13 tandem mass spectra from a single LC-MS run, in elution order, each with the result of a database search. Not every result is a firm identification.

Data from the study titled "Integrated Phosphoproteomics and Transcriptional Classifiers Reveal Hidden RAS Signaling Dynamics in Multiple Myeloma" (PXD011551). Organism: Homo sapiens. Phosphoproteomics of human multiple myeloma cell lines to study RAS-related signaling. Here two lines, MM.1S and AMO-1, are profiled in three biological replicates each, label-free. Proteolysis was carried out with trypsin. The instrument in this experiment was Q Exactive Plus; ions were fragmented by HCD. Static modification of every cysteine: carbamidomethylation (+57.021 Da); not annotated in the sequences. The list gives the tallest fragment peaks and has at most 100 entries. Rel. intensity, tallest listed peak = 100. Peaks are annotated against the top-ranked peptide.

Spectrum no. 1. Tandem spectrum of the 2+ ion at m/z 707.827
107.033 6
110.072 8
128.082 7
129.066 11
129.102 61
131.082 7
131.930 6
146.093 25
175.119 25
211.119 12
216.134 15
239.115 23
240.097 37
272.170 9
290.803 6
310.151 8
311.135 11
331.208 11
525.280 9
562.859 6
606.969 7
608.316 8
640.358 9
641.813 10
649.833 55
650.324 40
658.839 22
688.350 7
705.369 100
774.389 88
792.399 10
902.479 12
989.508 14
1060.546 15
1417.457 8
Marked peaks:
175.12 y(1) +R
331.21 y(3) +GV
608.32 y(5) +YN
705.37 y(6) +P
688.35 y(6)-NH3
774.39 y(7)-H3PO4
902.48 y(8)-H3PO4
989.51 y(9)-H3PO4
1060.55 y(10)-H3PO4
239.12 b(2)-H2O
240.10 b(2)-NH3
310.15 b(3)-H2O
311.14 b(3)-NH3
525.28 b(5)-H2O
658.84 precursor-H3PO4++
216.13 int(SK)
Candidates, best first: {"QQASKS(+79.97)PYNGVR": "almost certain"}

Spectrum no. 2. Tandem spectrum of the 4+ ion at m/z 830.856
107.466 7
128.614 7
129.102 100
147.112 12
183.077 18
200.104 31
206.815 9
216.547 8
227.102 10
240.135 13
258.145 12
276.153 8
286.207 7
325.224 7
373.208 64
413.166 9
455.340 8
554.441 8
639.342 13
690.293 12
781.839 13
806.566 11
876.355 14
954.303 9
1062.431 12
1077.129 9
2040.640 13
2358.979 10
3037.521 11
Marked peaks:
147.11 y(1) +K
276.15 y(2) +E
373.21 y(3) +P
690.29 y(6) +SDD
876.36 y(8) +GE
1062.43 y(10) +GE
200.10 b(2) +AQ
129.10 y(1)-H2O
258.15 y(2)-H2O
183.08 b(2)-NH3
325.22 int(KPV)
413.17 int(PADE)
639.34 int(PVKEGQ)
Candidates, best first: {"AQKPVKEGQPS(+79.97)PADEKGNDSDGEGESDDPEK": "about even", "AQKPVKEGQPSPADEKGNDS(+79.97)DGEGESDDPEK": "less likely"}
Too few site-determining ions to place the modification firmly.

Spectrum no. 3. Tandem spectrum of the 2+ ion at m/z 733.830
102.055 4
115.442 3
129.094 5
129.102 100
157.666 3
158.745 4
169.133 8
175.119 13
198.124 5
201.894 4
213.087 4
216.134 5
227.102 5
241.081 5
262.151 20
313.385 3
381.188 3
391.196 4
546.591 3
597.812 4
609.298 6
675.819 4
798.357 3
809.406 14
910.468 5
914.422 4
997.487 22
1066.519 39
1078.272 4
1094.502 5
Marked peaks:
175.12 y(1) +R
262.15 y(2) +S
391.20 y(3) +E
609.30 y(5) +AF
809.41 y(7) +SL
910.47 y(8) +T
997.49 y(9) +S
1066.52 y(10)-H3PO4
597.81 y(11)-H3PO4++
198.12 int(SK-H2O)
216.13 int(SK)
102.06 Imm-E
Candidates, best first: {"SSKS(+79.97)STSLAFESR": "highly likely", "SSKSS(+79.97)TSLAFESR": "less likely"}
Too few site-determining ions to place the modification firmly.

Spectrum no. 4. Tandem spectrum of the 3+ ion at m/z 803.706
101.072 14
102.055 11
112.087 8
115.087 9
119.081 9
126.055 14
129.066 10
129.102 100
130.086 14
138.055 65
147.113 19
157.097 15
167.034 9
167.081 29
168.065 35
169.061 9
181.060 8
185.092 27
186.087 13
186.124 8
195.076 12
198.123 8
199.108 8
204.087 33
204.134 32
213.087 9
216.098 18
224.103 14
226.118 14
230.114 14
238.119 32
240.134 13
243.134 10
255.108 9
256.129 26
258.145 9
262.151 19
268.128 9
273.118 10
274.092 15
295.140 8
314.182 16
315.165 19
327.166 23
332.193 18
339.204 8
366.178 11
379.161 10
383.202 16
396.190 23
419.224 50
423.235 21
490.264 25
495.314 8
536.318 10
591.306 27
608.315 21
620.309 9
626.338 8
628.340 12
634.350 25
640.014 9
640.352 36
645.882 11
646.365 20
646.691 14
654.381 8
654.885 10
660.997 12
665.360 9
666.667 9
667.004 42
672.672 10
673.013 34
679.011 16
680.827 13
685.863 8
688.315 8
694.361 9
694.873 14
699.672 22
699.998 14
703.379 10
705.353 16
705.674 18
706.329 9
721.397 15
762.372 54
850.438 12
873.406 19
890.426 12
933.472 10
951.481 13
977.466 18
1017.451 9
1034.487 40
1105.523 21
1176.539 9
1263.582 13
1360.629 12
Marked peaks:
147.11 y(1) +K
204.13 y(2) +G
332.19 y(3) +Q
419.22 y(4) +S
490.26 y(5) +A
591.31 y(6) +T
705.35 y(7) +N
762.37 y(8) +G
890.43 y(9) +Q
977.47 y(10) +S
1034.49 y(11) +G
1105.52 y(12) +A
1263.58 y(14) +SA
680.83 y(15)++ +P
186.09 b(2) +GQ
314.18 b(3) +K
688.32 b(14)++
129.10 y(1)-H2O
130.09 y(1)-NH3
186.12 y(2)-H2O
315.17 y(3)-NH3
873.41 y(9)-NH3
1017.45 y(11)-NH3
169.06 b(2)-NH3
383.20 b(4)-H3PO4
608.32 b(7)-H3PO4
721.40 b(8)-H3PO4
850.44 b(9)-H3PO4
951.48 b(10)-H3PO4
216.10 int(AGS)
226.12 int(PGA)
230.11 int(SAA)
238.12 int(PSA-H2O)
255.11 int(GSQ-H2O)
256.13 int(PSA)
273.12 int(GSQ)
327.17 int(PSAA)
339.20 int(PGAL)
101.07 Imm-Q
102.06 Imm-E
Candidates, best first: {"GQKS(+79.97)PGALETPSAAGSQGNTASQGK": "almost certain"}

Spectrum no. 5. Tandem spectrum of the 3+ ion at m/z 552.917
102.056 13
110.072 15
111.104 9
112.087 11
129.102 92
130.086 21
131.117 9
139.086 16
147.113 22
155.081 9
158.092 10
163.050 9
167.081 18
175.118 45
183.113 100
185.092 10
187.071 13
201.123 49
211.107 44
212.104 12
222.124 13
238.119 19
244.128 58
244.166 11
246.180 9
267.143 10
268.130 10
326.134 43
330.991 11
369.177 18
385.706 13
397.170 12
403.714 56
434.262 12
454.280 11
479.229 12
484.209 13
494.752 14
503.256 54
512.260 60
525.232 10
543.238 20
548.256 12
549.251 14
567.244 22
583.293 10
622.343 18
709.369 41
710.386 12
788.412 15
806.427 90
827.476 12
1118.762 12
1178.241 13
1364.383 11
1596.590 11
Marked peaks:
147.11 y(1) +K
246.18 y(2) +V
434.26 y(4) +ST
622.34 y(6) +TS
709.37 y(7) +S
806.43 y(8) +P
403.71 y(8)++
129.10 y(1)-H2O
130.09 y(1)-NH3
788.41 y(8)-H2O
211.11 b(2)-H2O
326.13 b(3)-H2O
397.17 b(4)-H2O
102.06 a(1)
201.12 a(2)
Candidates, best first: {"EVDATS(+79.97)PAPSTSSTVK": "highly likely", "EVDAT(+79.97)SPAPSTSSTVK": "less likely"}
Too few site-determining ions to place the modification firmly.

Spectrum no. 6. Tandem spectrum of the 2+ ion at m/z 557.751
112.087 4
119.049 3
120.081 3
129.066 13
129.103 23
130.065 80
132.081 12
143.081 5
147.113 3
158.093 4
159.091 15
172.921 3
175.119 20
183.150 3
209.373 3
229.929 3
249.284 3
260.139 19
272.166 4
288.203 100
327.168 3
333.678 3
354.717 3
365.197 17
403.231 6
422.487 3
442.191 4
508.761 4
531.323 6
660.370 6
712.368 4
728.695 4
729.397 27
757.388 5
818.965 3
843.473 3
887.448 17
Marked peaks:
175.12 y(1) +R
288.20 y(2) +L
403.23 y(3) +D
531.32 y(4) +K
660.37 y(5) +E
158.09 y(1)-NH3
729.40 y(6)-H3PO4
365.20 y(6)-H3PO4++
260.14 a(2)
508.76 precursor-H3PO4++
112.09 Imm-R-NH3
159.09 Imm-W
Candidates, best first: {"TWS(+79.97)EKDLR": "almost certain"}

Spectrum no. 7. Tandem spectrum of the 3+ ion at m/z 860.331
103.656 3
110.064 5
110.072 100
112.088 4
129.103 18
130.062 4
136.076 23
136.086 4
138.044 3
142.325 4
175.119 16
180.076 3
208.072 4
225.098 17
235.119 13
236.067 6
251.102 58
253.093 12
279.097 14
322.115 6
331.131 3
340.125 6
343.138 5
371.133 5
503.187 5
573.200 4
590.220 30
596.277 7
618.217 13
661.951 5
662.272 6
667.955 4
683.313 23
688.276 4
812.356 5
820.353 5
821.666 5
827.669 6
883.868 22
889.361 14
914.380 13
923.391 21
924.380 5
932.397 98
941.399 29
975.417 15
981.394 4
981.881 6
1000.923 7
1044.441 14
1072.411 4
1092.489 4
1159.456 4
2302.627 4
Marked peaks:
175.12 y(1) +R
596.28 y(5)
683.31 y(6) +S
812.36 y(7) +E
975.42 y(8) +Y
889.36 y(15)++
981.39 y(17)++ +PS
279.10 b(2) +DY
618.22 b(5) +SDH
1044.44 y(9)-H3PO4
1159.46 y(10)-H3PO4
883.87 y(16)-H3PO4++
932.40 y(17)-H3PO4++
1000.92 y(18)-H3PO4++
251.10 a(2)
590.22 a(5)
827.67 precursor-H3PO4+++
225.10 int(DH-CO)
235.12 int(HP)
253.09 int(DH)
322.12 int(SDH-H2O)
340.13 int(SDH)
503.19 int(YSDH)
110.07 Imm-H
112.09 Imm-R-NH3
136.08 Imm-Y
Candidates, best first: {"DYSDHPSGGSYRDS(+79.97)YESYGNSR": "highly likely"}

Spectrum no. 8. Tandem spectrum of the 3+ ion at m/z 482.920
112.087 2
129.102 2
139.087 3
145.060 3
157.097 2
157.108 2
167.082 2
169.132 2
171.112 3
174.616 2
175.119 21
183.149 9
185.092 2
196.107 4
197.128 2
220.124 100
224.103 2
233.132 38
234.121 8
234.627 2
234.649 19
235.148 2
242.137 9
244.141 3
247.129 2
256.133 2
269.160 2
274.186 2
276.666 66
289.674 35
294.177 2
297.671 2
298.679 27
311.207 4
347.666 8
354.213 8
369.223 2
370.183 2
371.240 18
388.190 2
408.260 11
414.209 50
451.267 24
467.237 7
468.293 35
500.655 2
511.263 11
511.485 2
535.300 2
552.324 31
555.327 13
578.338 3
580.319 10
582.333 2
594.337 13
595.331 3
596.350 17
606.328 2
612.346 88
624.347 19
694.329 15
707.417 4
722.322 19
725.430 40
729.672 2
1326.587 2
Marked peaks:
175.12 y(1) +R
274.19 y(2) +V
371.24 y(3) +P
468.29 y(4) +P
234.65 y(4)++
555.33 y(5) +S
612.35 y(6) +G
725.43 y(7) +I
244.14 b(2) +RS
722.32 b(6)
157.11 y(1)-H2O
354.21 y(3)-NH3
451.27 y(4)-NH3
269.16 y(5)-H2O++
594.34 y(6)-H2O
297.67 y(6)-H2O++
707.42 y(7)-H2O
414.21 b(4)-H3PO4
511.26 b(5)-H3PO4
256.13 b(5)-H3PO4++
624.35 b(6)-H3PO4
369.22 b(7)-H3PO4++
694.33 a(6)
145.06 int(GS)
157.10 int(SP-CO)
167.08 int(SP-H2O)
169.13 int(PV-CO)
171.11 int(IG)
185.09 int(SP)
197.13 int(PV)
112.09 Imm-R-NH3
Candidates, best first: {"RSTS(+79.97)PIIGSPPVR": "more likely than not", "RST(+79.97)SPIIGSPPVR": "less likely"}
Too few site-determining ions to place the modification firmly.

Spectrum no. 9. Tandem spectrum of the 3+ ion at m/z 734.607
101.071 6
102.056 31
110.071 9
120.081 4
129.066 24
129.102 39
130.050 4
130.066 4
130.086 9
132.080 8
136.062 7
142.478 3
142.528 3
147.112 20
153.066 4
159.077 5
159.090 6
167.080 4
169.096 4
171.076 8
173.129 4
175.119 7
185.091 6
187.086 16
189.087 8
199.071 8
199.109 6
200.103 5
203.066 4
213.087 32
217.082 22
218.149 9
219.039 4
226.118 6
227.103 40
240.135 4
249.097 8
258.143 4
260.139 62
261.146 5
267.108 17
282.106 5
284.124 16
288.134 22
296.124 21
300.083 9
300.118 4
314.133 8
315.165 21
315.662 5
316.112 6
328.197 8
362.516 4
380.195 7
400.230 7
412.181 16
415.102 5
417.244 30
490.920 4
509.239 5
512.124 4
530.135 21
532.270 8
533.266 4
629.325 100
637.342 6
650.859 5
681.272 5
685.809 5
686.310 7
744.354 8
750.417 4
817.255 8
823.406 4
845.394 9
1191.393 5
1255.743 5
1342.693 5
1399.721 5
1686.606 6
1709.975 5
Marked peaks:
147.11 y(1) +K
218.15 y(2) +A
417.24 y(4) +AQ
532.27 y(5) +D
629.33 y(6) +P
315.17 y(6)++
744.35 y(7) +D
845.39 y(8) +T
288.13 b(2) +TW
129.10 y(1)-H2O
130.09 y(1)-NH3
328.20 y(3)-H2O
817.26 b(7)-H2O
260.14 a(2)
282.11 int(SDP-H2O)
284.12 int(PDA)
296.12 int(TDP-H2O)
300.12 int(SDP)
314.13 int(TDP)
412.18 int(PDAQ)
101.07 Imm-Q
102.06 Imm-E
159.09 Imm-W
Candidates, best first: {"TWDDDSDPES(+79.97)ETDPDAQAK": "about even", "TWDDDS(+79.97)DPESETDPDAQAK": "about even"}
Too few site-determining ions to place the modification firmly.

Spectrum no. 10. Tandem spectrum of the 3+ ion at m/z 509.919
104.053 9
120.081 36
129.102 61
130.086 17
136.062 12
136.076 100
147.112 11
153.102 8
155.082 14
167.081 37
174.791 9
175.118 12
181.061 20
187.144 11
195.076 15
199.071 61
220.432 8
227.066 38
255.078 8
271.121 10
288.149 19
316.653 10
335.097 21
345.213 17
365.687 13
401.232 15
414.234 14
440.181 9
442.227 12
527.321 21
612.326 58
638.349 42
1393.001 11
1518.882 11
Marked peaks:
147.11 y(1) +K
345.21 y(3) +PT
288.15 b(2) +MR
401.23 b(3) +I
612.33 b(5) +PN
129.10 y(1)-H2O
130.09 y(1)-NH3
414.23 y(4)-H3PO4
527.32 y(5)-H3PO4
271.12 b(2)-NH3
136.06 b(2)-NH3++
104.05 Imm-M
136.08 Imm-Y
Candidates, best first: {"MRIPNYQLS(+79.97)PTK": "almost certain"}

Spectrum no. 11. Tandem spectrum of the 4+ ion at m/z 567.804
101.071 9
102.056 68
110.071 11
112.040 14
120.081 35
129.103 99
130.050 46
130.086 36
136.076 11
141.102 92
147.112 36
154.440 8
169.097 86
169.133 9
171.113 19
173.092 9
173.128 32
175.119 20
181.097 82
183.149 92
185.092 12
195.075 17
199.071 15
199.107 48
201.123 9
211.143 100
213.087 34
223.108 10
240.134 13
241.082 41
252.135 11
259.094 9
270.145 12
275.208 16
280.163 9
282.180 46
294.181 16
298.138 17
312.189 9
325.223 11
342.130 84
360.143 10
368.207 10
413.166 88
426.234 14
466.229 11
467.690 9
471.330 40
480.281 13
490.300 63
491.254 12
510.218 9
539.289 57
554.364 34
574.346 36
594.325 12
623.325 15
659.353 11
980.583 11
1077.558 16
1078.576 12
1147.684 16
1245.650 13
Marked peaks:
147.11 y(1) +K
275.21 y(2) +K
471.33 y(4) +PV
1077.56 y(9)
539.29 y(9)++
1245.65 y(11) +PA
623.33 y(11)++
130.05 b(1) +(+42.01)-S
259.09 b(2) +E
360.14 b(3) +T
129.10 y(1)-H2O
130.09 y(1)-NH3
554.36 y(5)-H3PO4
490.30 y(9)-H3PO4++
1147.68 y(11)-H3PO4
574.35 y(11)-H3PO4++
241.08 b(2)-H2O
342.13 b(3)-H2O
413.17 b(4)-H2O
510.22 b(5)-H2O
102.06 a(1)
240.13 int(APA)
252.14 int(TAP-H2O)
270.15 int(TAP)
282.18 int(APL)
298.14 int(PAE)
325.22 int(PVK)
426.23 int(PAEK)
466.23 int(PAPAE)
480.28 int(PLAPT)
594.33 int(PAPAEK)
Candidates, best first: {"(+42.01)-SETAPLAPTIPAPAEKT(+79.97)PVKK": "highly likely"}

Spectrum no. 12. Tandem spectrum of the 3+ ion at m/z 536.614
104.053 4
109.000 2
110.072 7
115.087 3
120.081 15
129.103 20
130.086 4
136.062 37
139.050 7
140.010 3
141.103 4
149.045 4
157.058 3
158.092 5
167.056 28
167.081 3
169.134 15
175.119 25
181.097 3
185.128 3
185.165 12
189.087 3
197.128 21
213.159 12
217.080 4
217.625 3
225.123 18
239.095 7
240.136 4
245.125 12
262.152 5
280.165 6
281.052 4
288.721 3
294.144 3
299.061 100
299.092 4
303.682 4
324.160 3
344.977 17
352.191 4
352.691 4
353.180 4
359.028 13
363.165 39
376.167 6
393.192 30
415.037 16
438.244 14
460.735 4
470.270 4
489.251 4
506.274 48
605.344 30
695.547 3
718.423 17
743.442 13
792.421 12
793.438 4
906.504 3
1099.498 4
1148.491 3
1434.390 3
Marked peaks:
175.12 y(1) +R
262.15 y(2) +S
393.19 y(3) +M
506.27 y(4) +L
605.34 y(5) +V
718.42 y(6) +L
158.09 y(1)-NH3
245.13 y(2)-NH3
376.17 y(3)-NH3
489.25 y(4)-NH3
240.14 b(2)-H2O
792.42 b(8)-H3PO4
104.05 Imm-M
Candidates, best first: {"KEPVT(+79.97)PSALVLMSR": "more likely than not", "KEPVTPS(+79.97)ALVLMSR": "less likely"}
Too few site-determining ions to place the modification firmly.

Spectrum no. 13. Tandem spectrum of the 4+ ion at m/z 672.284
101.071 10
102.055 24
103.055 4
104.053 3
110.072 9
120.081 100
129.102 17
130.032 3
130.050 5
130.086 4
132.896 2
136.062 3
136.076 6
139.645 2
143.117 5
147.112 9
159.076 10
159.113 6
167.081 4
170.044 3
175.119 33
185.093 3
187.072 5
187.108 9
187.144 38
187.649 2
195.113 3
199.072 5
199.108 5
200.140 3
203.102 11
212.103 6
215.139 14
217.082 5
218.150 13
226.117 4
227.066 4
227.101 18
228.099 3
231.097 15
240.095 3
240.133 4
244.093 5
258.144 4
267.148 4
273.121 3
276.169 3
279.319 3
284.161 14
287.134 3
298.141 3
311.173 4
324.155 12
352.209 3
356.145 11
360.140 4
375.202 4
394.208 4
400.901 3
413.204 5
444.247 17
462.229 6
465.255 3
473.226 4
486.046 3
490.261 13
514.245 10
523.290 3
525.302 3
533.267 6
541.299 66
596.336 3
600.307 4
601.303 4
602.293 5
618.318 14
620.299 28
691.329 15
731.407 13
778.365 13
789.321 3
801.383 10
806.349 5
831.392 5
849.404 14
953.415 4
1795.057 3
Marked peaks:
147.11 y(1) +K
218.15 y(2) +A
444.25 y(4) +PE
541.30 y(5) +P
801.38 y(7) +EM
514.25 y(9)++ +PE
215.14 b(2) +TL
129.10 y(1)-H2O
130.09 y(1)-NH3
200.14 y(2)-H2O
523.29 y(5)-H2O
284.16 b(3)-H3PO4
525.30 b(6)-H3PO4
596.34 b(7)-H3PO4
187.14 a(2)
298.14 int(PEA)
324.16 int(PPE)
356.15 int(EPE)
102.06 Imm-E
104.05 Imm-M
120.08 Imm-F
Candidates, best first: {"TLS(+79.97)VAAAFNEDEDSEPEEMPPEAK": "more likely than not", "TLSVAAAFNEDEDS(+79.97)EPEEMPPEAK": "less likely"}
Too few site-determining ions to place the modification firmly.